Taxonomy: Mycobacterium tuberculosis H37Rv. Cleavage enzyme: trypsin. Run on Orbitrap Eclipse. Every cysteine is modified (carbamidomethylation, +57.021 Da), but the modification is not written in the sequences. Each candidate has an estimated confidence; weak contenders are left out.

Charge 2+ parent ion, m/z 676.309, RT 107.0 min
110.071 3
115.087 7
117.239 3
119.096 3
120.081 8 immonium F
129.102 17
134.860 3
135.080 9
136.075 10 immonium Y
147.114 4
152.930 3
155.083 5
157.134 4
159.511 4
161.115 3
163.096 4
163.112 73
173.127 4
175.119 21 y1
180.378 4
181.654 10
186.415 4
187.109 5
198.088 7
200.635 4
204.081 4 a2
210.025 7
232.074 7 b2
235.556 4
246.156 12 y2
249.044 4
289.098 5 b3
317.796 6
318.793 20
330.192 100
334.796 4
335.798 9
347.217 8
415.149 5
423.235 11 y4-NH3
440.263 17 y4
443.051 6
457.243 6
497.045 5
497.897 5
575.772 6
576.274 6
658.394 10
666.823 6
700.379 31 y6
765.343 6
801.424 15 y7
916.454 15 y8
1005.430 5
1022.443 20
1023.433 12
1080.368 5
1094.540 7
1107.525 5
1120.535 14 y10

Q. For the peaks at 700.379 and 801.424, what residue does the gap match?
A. Subtraction gives 101.045, which matches the residue mass of threonine (T) (101.048).

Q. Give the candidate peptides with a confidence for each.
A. ACGFDTPYPPAR [99%]